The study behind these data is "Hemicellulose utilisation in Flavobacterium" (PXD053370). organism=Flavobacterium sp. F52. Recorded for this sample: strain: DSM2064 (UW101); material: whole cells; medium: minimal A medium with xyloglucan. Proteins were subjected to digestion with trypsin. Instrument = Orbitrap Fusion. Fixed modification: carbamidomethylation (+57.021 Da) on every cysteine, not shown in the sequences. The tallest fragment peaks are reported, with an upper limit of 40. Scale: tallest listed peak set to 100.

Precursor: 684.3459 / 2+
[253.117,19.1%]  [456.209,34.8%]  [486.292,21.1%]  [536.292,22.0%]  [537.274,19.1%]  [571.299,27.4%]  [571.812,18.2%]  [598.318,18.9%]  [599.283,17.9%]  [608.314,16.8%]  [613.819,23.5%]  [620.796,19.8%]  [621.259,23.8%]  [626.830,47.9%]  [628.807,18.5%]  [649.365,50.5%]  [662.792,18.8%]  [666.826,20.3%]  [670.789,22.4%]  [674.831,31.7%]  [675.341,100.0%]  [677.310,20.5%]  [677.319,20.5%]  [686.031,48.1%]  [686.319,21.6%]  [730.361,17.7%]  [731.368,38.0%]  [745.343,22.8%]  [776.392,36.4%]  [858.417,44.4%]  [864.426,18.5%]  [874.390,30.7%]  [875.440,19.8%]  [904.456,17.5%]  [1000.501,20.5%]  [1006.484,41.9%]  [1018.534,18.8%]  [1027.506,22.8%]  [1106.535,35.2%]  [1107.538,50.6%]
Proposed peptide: FLTFQDEEPIK selected as M+1 (0.75)
Precursor neutral mass: 1366.677 Da (M+1 peak)
Fragment assignments: y4 486.292; y6 +DE 730.361; y7 +Q 858.417; y9 +TF 1106.535; y5-NH3 598.318; prec-H2O++ 674.831; prec-NH3++ 675.341; y6 M+1 731.368; y9 M+1 1107.538